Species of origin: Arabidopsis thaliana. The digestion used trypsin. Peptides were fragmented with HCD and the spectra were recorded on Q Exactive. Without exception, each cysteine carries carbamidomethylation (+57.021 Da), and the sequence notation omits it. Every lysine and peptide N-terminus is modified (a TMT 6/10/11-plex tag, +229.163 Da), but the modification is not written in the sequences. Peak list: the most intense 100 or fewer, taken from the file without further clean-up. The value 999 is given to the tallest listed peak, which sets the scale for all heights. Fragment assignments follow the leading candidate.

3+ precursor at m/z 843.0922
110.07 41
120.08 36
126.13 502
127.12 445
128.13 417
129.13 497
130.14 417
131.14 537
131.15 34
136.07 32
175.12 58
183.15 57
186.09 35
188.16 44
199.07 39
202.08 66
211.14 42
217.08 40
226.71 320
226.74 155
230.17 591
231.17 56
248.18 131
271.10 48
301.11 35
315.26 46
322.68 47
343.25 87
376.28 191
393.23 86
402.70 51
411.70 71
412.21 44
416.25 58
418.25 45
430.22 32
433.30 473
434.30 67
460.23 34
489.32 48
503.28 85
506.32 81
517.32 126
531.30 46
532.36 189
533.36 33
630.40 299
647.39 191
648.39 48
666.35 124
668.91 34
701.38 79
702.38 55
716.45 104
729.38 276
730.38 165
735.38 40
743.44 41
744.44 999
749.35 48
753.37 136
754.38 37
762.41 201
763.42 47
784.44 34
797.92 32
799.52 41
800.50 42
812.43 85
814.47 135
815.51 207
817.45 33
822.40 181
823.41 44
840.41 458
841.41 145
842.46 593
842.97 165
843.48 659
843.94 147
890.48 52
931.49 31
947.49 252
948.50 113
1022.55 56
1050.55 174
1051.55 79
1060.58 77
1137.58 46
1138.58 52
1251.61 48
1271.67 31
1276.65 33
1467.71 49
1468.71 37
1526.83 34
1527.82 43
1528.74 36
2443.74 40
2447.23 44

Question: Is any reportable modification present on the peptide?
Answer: No, there is none to report.

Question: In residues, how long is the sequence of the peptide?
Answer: Peptide length = 19 residues.

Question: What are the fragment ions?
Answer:
- 376.28: y1 +K
- 433.30: y2 +G
- 532.36: y3 +V
- 647.39: y4 +D
- 762.41: y5 +D
- 890.48: y6 +Q
- 947.49: y7 +G
- 1060.58: y8 +L
- 1276.65: y10 +SE
- 931.49: y16^2+
- 393.23: b1 +Y
- 506.32: b2 +L
- 666.35: b3 +C
- 753.37: b4 +S
- 840.41: b5 +S
- 1050.55: b7 +PL
- 1137.58: b8 +S
- 1251.61: b9 +N
- 1467.71: b11 +SE
- 735.38: b4-H2O
- 822.40: b5-H2O
- 1022.55: a7
- 301.11: int GQD
- 412.21: int PLSN
- 136.07: imm(Y)
- 230.17: cleaved tag
- 126.13: tag reporter
- 127.12: tag reporter
- 128.13: tag reporter
- 129.13: tag reporter
- 130.14: tag reporter
- 131.14: tag reporter
- 131.15: tag reporter
- 231.17: cleaved tag iso1
- 434.30: y2 iso1
- 533.36: y3 iso1
- 648.39: y4 iso1
- 754.38: b4 iso1
- 763.42: y5 iso1
- 823.41: b5-H2O iso1
- 841.41: b5 iso1
- 948.50: y7 iso1
- 1051.55: b7 iso1
- 1138.58: b8 iso1
- 1468.71: b11 iso1

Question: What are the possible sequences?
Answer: YLCSSPLSNSELGQDDVGK
Estimated probability: 99%

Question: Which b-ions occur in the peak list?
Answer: b1, b2, b3, b4, b5, b7, b8, b9 and b11.